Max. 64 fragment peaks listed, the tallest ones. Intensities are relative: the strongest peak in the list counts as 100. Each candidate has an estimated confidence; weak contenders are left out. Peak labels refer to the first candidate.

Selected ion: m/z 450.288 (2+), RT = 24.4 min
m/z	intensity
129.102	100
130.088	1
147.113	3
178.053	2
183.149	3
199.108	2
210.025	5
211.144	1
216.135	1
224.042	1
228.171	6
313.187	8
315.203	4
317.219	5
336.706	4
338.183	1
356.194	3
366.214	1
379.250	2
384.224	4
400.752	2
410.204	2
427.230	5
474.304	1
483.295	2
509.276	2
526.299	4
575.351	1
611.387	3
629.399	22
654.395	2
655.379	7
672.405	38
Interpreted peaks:
147.113: y1
317.219: y3
474.304: y4
575.351: y5
672.405: y6
336.706: y6^2
400.752: y7^2
228.171: b2
654.395: b6
129.102: y1-H2O
130.088: y1-NH3
655.379: y6-NH3
211.144: b2-NH3
338.183: internal-PTR[Deamidated]-H2O
356.194: internal-PTR[Deamidated]
427.230: internal-PTR[Deamidated]A
526.299: internal-PTR[Deamidated]AV
Proposed peptide: VKPTR[Deamidated]AVK
Confidence: high
Close rivals: none found
Formula: C40H74N12O11 | Backbone bonds with an ion: 7 of 7 | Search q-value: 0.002 | Protein match: Protein-arginine deiminase type-4 (PADI4, Q9UM07) | Protein positions: 127-134 | Protein's organism: Homo sapiens | Precursor neutral mass: 898.561 Da | Residues the ladder does not order: none

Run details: The protein sample was treated with trypsin for digestion. Measured on Q Exactive (HCD).